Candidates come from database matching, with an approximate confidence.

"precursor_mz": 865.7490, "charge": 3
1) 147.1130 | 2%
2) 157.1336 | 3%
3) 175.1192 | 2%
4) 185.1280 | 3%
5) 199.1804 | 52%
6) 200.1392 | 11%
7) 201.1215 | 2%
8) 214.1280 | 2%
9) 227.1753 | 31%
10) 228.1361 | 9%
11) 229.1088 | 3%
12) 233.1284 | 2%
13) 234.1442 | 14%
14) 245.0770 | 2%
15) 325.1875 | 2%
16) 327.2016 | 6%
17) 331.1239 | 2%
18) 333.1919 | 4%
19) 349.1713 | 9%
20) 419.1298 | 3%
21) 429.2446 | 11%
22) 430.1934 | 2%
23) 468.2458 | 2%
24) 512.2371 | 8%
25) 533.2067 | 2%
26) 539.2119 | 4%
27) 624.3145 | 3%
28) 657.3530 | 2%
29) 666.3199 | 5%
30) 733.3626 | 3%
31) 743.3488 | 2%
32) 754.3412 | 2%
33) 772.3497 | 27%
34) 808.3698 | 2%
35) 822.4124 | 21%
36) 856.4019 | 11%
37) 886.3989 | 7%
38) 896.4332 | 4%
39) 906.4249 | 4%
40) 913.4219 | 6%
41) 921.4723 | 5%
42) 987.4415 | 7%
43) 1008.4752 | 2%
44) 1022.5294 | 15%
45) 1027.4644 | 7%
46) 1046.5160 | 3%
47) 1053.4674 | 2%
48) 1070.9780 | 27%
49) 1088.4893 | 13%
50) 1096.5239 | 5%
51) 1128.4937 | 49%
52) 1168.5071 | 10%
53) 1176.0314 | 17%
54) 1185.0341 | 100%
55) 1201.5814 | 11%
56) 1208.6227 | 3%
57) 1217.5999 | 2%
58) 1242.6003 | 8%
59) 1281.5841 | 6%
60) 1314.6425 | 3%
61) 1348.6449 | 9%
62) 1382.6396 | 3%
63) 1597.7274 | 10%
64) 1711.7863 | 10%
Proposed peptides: {"IIIDSNNNPEHFLTTNPYYDSK": "99%"}
Chemical formula: C116H171N29O39
Precursor error: -1.4 ppm
Explained intensity: 71%
Bonds covered: 17 of 21
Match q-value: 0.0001
Measured neutral mass: 2594.225 Da
Fragment assignments: 1185.0341: y20++ | 199.1804: a2 | 1128.4937: y19++ | 227.1753: b2 | 1070.9780: y18++ | 772.3497: y6 | 1176.0314: y20-H2O++ | 234.1442: y2 | 1088.4893: y9 | 1201.5814: y10 | 856.4019: y14++ | 1711.7863: y14 | 1597.7274: y13-NH3 | 1348.6449: y11 | 349.1713: y3 | 512.2371: y4 | 1027.4644: y17++ | 886.3989: y7 | 987.4415: y8 | 913.4219: y15++ | 539.2119: internal PYYD | 624.3145: internal PEHFL | 147.1130: y1 | 430.1934: internal IDSN | 754.3412: y6-H2O | 743.3488: y12++

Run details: Sampled organism(s): Arabidopsis thaliana. Recorded for this sample: strain: PSB-D; material: cell suspension culture. Proteolysis: trypsin. Analysis was carried out on Q Exactive.